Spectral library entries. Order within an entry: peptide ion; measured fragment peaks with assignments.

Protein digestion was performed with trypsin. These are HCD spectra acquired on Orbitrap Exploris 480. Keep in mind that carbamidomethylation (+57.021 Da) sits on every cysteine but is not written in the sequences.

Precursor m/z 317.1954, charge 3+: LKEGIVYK
129.102 = 999 <y(1)-H2O> / 130.086 = 407 <y(1)-NH3> / 136.076 = 481 <immonium Y> / 143.118 = 44 / 147.113 = 859 <y(1)> / 169.061 = 83 <EG-H2O internal> /
186.088 = 107 / 187.072 = 46 <EG internal> / 197.165 = 42 / 204.098 = 26 / 205.126 = 96 <y(3)(2+)> / 223.001 = 33 /
225.160 = 52 <b(2)-NH3> / 228.980 = 57 / 235.144 = 238 <VY-CO internal> / 240.134 = 65 <KE-H2O internal> / 242.187 = 72 <b(2)> / 247.144 = 37 /
248.168 = 87 / 248.661 = 87 / 254.151 = 47 / 257.173 = 456 / 258.146 = 37 <KE internal> / 263.139 = 61 <VY internal> /
265.154 = 28 / 268.130 = 36 / 270.182 = 26 <GIV internal> / 272.160 = 24 / 275.139 = 31 / 282.144 = 26 <EGI-H2O internal> /
284.197 = 65 / 286.140 = 24 / 292.166 = 115 <y(2)-H2O> / 293.153 = 46 <y(2)-NH3> / 293.221 = 177 / 300.155 = 52 <EGI internal> /
310.176 = 849 <y(2)> / 314.135 = 29 / 315.168 = 38 <KEG internal> / 325.151 = 23 / 343.161 = 210 / 353.220 = 47 <b(3)-H2O> /
354.203 = 24 <b(3)-NH3> / 371.230 = 31 <b(3)> / 382.246 = 60 / 383.232 = 58 / 400.256 = 312 <a(4)> / 409.245 = 393 <y(3)> /
410.238 = 213 <b(4)-H2O> / 410.733 = 51 / 411.225 = 79 <b(4)-NH3> / 418.748 = 130 <y(7)(2+)> / 428.250 = 192 <b(4)> / 438.236 = 42 /
445.276 = 34 / 456.245 = 114 / 482.298 = 28 / 499.323 = 30 / 513.338 = 66 <a(5)> / 527.322 = 36 /
541.334 = 87 <b(5)> / 579.350 = 65 <y(5)> / 690.381 = 33 <y(6)-H2O> / 708.390 = 90 <y(6)>
Reliability: secure, 99%

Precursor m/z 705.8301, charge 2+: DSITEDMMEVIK
120.081 = 128 / 129.102 = 246 <y(1)-H2O> / 130.050 = 100 / 130.086 = 241 <y(1)-NH3> / 136.076 = 88 / 143.118 = 74 /
147.113 = 510 <y(1)> / 156.078 = 72 / 173.129 = 180 <SI-CO internal> / 175.071 = 371 <a(2)> / 183.114 = 56 <SI-H2O internal> / 185.056 = 108 <b(2)-H2O> /
185.166 = 56 / 187.144 = 150 <IT-CO internal> / 197.128 = 136 <IT-H2O internal> / 201.123 = 146 <SI internal> / 203.066 = 448 <b(2)> / 203.102 = 170 <TE-CO internal> /
213.088 = 73 <TE-H2O internal> / 215.139 = 228 <IT internal> / 228.979 = 230 / 229.119 = 81 <EV internal> / 231.097 = 158 <TE internal> / 245.078 = 66 <ED internal> /
247.075 = 77 <DM internal> / 260.197 = 340 <y(2)> / 261.090 = 183 <ME internal> / 263.090 = 61 <MM internal> / 270.145 = 130 / 288.155 = 74 <a(3)> /
298.140 = 553 <b(3)-H2O> / 302.170 = 59 <SIT internal> / 316.151 = 102 <b(3)> / 346.124 = 229 <TED internal> / 359.265 = 263 <y(3)> / 360.158 = 145 <MEV internal> /
376.117 = 98 <EDM internal> / 378.118 = 82 <DMM internal> / 392.132 = 120 <MME internal> / 399.188 = 181 <b(4)-H2O> / 417.196 = 178 <b(4)> / 456.222 = 113 /
470.295 = 66 <y(4)-H2O> / 477.170 = 91 / 488.307 = 281 <y(4)> / 489.146 = 60 / 491.203 = 66 / 507.158 = 290 <EDMM internal> /
532.203 = 59 / 606.223 = 152 / 608.209 = 86 / 619.347 = 224 <y(5)> / 636.201 = 140 / 719.248 = 112 /
735.275 = 85 / 737.248 = 211 / 750.392 = 222 <y(6)> / 818.314 = 96 / 836.315 = 115 / 865.414 = 469 <y(7)> /
976.444 = 74 <y(8)-H2O> / 994.456 = 472 <y(8)> / 1095.505 = 999 <y(9)> / 1095.794 = 61
Reliability: secure, 99%

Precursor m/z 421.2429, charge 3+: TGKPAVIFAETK
120.081 = 860 <immonium F> / 129.102 = 501 <y(1)-H2O> / 130.086 = 99 <y(1)-NH3> / 136.076 = 50 / 141.102 = 51 <PA-CO internal> / 143.082 = 146 /
147.113 = 218 <y(1)> / 169.097 = 220 <PA internal> / 169.134 = 149 / 175.119 = 98 / 183.149 = 54 / 186.124 = 139 <GK internal> /
191.118 = 152 <FA-CO internal> / 197.128 = 46 / 201.087 = 84 <AE internal> / 201.124 = 46 / 212.139 = 42 / 219.113 = 206 <FA internal> /
228.964 = 50 / 228.994 = 82 / 230.150 = 106 <y(2)-H2O> / 231.099 = 39 <ET internal> / 233.165 = 82 <IF-CO internal> / 241.160 = 47 /
248.160 = 632 <y(2)> / 254.667 = 71 / 255.158 = 97 / 258.108 = 115 / 261.160 = 55 <IF internal> / 263.671 = 341 /
268.165 = 263 <PAV internal> / 287.172 = 88 <b(3)> / 298.159 = 62 <y(5)(2+)> / 302.134 = 43 <AET internal> / 332.198 = 40 <IFA internal> / 341.221 = 39 /
348.155 = 127 <FAE internal> / 351.240 = 61 / 359.193 = 247 <y(3)-H2O> / 377.201 = 179 <y(3)> / 381.250 = 35 <PAVI internal> / 386.242 = 71 /
396.261 = 82 <KPAV internal> / 425.286 = 74 / 448.241 = 490 <y(4)> / 455.261 = 288 <b(5)> / 473.279 = 195 / 481.275 = 49 /
526.336 = 57 <a(6)> / 536.321 = 98 <b(6)-H2O> / 554.330 = 999 <b(6)> / 577.295 = 44 <y(5)-H2O> / 586.364 = 180 / 594.267 = 69 /
595.309 = 849 <y(5)> / 614.329 = 72 / 639.423 = 42 <a(7)> / 645.328 = 200 / 646.340 = 44 / 667.421 = 144 <b(7)> /
701.395 = 323 / 708.394 = 187 <y(6)> / 744.401 = 94 / 772.433 = 76
Reliability: secure, 99%

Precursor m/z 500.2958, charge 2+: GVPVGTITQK
129.102 = 713 <a(2)> / 130.086 = 112 <y(1)-NH3> / 136.076 = 36 / 143.118 = 77 / 147.113 = 168 <y(1)> / 157.096 = 94 <b(2)> /
158.093 = 38 / 169.134 = 931 <VP-CO internal> / 171.113 = 103 / 175.119 = 144 / 197.128 = 332 <VP internal> / 213.160 = 40 /
228.980 = 94 / 230.113 = 36 <TQ internal> / 234.144 = 91 / 240.134 = 26 / 254.151 = 120 <b(3)> / 258.143 = 78 <y(2)-NH3> /
271.176 = 77 / 275.172 = 79 <y(2)> / 282.129 = 39 / 321.159 = 28 / 337.187 = 51 / 338.183 = 111 /
355.197 = 61 <PVGT internal> / 373.206 = 32 <GTIT internal> / 376.219 = 142 <y(3)> / 413.244 = 77 <y(8)-H2O(2+)> / 415.740 = 42 / 422.250 = 692 <y(8)(2+)> /
444.251 = 138 / 450.271 = 37 / 467.226 = 114 / 468.285 = 34 <PVGTI internal> / 483.331 = 30 / 489.301 = 54 <y(4)> /
491.787 = 49 <precursor-NH3(2+)> / 557.299 = 33 / 563.251 = 127 / 580.309 = 102 / 590.352 = 63 <y(5)> / 600.381 = 46 /
629.364 = 75 <y(6)-H2O> / 630.357 = 38 / 634.329 = 26 / 647.233 = 36 / 647.372 = 999 <y(6)> / 662.322 = 54 /
697.389 = 30 / 701.429 = 151 / 709.353 = 69 / 739.451 = 53 / 741.386 = 26 / 746.440 = 420 <y(7)> /
759.407 = 81 / 767.440 = 72 / 791.365 = 36 / 830.473 = 156 / 838.393 = 28 / 843.492 = 267 <y(8)> /
854.472 = 58 / 869.475 = 85 / 872.477 = 28 / 887.495 = 828
Reliability: secure, 99%